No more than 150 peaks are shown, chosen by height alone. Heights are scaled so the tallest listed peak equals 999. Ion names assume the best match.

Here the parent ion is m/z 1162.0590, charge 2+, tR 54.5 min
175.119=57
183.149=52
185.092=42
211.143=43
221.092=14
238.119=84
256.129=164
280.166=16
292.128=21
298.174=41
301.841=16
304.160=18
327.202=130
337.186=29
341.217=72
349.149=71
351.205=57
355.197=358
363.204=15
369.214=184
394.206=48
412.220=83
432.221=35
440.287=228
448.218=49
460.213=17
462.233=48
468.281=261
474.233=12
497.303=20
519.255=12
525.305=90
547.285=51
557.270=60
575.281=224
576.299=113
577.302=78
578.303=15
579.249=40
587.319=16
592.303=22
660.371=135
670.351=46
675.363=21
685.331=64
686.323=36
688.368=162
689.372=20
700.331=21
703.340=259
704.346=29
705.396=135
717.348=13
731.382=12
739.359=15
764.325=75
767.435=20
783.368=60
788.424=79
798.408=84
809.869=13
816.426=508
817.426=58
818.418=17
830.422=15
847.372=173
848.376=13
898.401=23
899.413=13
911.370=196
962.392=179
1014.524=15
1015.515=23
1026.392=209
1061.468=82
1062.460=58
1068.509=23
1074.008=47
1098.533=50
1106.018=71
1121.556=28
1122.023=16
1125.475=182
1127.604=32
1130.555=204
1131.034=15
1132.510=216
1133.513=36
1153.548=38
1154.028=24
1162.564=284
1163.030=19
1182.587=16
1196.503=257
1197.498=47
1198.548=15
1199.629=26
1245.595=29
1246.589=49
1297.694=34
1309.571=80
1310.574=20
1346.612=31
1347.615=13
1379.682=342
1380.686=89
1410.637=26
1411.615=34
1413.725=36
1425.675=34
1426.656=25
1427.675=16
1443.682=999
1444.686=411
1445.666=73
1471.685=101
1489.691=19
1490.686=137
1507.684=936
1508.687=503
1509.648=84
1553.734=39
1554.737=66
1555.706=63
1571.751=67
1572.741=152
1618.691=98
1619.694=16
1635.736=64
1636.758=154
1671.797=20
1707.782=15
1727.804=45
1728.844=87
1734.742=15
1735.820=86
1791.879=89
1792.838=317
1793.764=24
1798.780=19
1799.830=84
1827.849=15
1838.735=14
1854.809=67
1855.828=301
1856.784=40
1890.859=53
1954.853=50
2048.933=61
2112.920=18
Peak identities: 1443.682 y13-CH4SO | 1507.684 y13 | 816.426 b8 | 1508.687 y13 iso1 | 1444.686 y13-CH4SO iso1 | 355.197 int PSAV | 1855.828 y16 | 468.281 b5 | 1196.503 y10 | 440.287 a5 | 575.281 int PSAVGY | 1132.510 y10-CH4SO | 1026.392 y8 | 911.370 y7 | 369.214 b4 | 1125.475 y9 | 962.392 y8-CH4SO | 847.372 y7-CH4SO | 256.129 int PSA | 688.368 b7 | 1490.686 y13-NH3 | 660.371 a7 | 1618.691 y14-NH3 | 525.305 b6 | 798.408 b8-H2O | 238.119 int PSA-H2O | 412.220 int PSAVG | 1061.468 y9-CH4SO | 1309.571 y11 | 788.424 a8 | 764.325 y6 | 341.217 a4 | 349.149 int GYQ | 1571.751 y14-CH4SO | 1635.736 y14 | 817.426 b8 iso1 | 351.205 b4-H2O | 175.119 y1 | 183.149 a2 | 448.218 int VGYQ | 1197.498 y10 iso1 | 670.351 b7-H2O | 1727.804 b17-NH3 | 211.143 b2 | 298.174 b3 | 579.249 y4 | 1153.548 precursor-NH3++ | 1133.513 y10-CH4SO iso1 | 432.221 y3 | 1297.694 b13 | 1127.604 b11 | 1245.595 y11-CH4SO | 1410.637 y12 | 700.331 y6-CH4SO | 1310.574 y11 iso1 | 497.303 a6 | 689.372 b7 iso1 | 1798.780 y15 | 1489.691 y13-H2O | 304.160 y2 | 280.166 b3-H2O | 1619.694 y14-NH3 iso1 | 1014.524 b10 | 848.376 y7-CH4SO iso1 | 809.869 y14-NH3++
Proposed peptide: IPSAVGYQPTLAVDM(ox)GQM(ox)QER
Est. probability: 99%
Other possibilities: -
Formula: C98H159N27O34S2 | Mass error: +2.2 ppm | Cleavages seen: 18 of 20 | From protein: ATP synthase subunit beta (SMACR_04164, A0A8S8ZKG8) | Position in protein: 313-333 | Protein's organism: Sordaria macrospora | Stretches of unproven order: I1-P2, G16-Q17

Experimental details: The sample derives from Sordaria macrospora. Sample conditions: strain: R19027 (wild type); genotype: wild type; genome: PRJNA391581; material: mycelium; time: 7 days; medium: BMM liquid medium; method: trypsin digestion, pH 8. enzyme=trypsin.